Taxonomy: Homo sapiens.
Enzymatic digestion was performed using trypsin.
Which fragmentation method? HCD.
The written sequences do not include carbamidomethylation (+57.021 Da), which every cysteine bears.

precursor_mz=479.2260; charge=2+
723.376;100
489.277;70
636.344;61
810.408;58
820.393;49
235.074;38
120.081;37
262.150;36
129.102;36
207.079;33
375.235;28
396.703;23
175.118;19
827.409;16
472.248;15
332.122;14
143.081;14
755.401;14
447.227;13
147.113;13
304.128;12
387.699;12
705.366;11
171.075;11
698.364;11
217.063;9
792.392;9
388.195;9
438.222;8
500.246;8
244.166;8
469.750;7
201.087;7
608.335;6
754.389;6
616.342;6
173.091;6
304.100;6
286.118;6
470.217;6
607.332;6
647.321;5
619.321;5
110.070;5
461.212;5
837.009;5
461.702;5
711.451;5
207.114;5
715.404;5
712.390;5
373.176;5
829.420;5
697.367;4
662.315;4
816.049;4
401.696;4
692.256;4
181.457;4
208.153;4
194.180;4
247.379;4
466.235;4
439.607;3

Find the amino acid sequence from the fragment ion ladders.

The precursor sits at m/z 479.2260 with charge 2+, so the neutral mass is 956.437 Da.

y series, C-terminal end first, starting from the mass of water plus a proton (19.018):
y1 175.118: +156.100 = R
y2 262.150: +87.032 = S
y3 375.235: +113.085 = L/I
y4 489.277: +114.042 = N
y5 636.344: +147.067 = F
y6 723.376: +87.032 = S
y7 810.408: +87.032 = S
Spacing between the final y ion and MH+: 147.04 = M(+15.99)

The peptide in the match is M[Oxidation]SSFNLSR, at 956.439 Da by calculation. The masses do not tell L from I, so that choice is not read from the ladders.

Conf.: 99%
Fragment matches: immonium F (120.081), b2-64 (171.075), y1 (175.118), a2 (207.079), b2-18 (217.063), b2 (235.074), y2 (262.150), y3 (375.235), y7-18^2+ (396.703), parent-64^2+ (447.227), parent-18^2+ (470.217), y4-17 (472.248), y4 (489.277), y5-17 (619.321), y5 (636.344), y6-18 (705.366), y6 (723.376), y7-18 (792.392), y7 (810.408)